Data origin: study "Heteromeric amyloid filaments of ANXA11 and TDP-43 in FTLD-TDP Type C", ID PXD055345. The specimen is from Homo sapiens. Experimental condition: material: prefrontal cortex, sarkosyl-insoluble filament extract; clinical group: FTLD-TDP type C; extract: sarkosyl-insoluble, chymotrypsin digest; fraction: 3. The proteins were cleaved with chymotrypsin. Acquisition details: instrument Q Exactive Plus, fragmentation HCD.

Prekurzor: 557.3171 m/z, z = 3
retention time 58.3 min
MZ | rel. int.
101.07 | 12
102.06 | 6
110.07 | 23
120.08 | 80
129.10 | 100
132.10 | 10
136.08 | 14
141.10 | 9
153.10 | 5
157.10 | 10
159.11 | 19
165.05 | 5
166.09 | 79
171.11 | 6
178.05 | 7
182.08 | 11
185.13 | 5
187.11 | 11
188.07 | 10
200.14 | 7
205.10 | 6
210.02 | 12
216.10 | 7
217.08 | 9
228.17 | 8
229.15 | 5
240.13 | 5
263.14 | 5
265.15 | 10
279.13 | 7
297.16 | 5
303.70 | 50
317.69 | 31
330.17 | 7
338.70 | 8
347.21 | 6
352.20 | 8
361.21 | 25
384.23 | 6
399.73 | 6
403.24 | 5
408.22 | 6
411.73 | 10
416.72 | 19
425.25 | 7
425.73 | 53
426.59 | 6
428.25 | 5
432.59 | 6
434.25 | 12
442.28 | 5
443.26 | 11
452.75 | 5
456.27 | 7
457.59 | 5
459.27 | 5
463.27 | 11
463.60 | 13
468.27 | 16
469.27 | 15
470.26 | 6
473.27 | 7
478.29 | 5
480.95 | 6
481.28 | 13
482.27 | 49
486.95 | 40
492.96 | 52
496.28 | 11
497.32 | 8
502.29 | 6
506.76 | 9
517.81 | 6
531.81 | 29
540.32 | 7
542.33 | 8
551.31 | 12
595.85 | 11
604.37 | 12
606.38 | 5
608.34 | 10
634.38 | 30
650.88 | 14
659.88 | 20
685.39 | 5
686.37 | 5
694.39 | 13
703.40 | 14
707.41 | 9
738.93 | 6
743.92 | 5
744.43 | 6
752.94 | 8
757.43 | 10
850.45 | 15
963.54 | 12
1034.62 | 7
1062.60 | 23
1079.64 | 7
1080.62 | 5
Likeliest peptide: GVARIHSEIVKQSVF
Estimated confidence: confident, 99%
Close rivals: none
Modifications: none; Formula: C75H124N22O21; Calculated mass: 1668.9311 Da; Cleavages seen: 12 of 14; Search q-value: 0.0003; Protein match: Glycogen phosphorylase, brain form (PYGB, P11216); Organism: Homo sapiens
Interpreted peaks:
ion	m/z
y1	166.09
y2	265.15
y5	608.34
y6	707.41
y13 2+	757.43
b2	157.10
b4	384.23
b5	497.32
b6	634.38
b6 2+	317.69
b7 2+	361.21
b8	850.45
b8 2+	425.73
b9	963.54
b9 2+	482.27
b10	1062.60
b10 2+	531.81
b11 2+	595.85
b12 2+	659.88
b13 2+	703.40
b14 2+	752.94
b7-H2O 2+	352.20
b8-H2O 2+	416.72
b9-H2O 2+	473.27
b12-H2O 2+	650.88
b13-H2O 2+	694.39
b14-H2O 2+	743.92
b14-NH3 2+	744.43
a2	129.10
a3	200.14
a6	606.38
a10	1034.62
precursor-H2O 3+	551.31
int SV-CO	159.11
int VA	171.11
int SV	187.11
int QS	216.10
int SE	217.08
int VK	228.17
int SEI	330.17
int VKQS	443.26
immonium Q	101.07
immonium E	102.06
immonium H	110.07
immonium F	120.08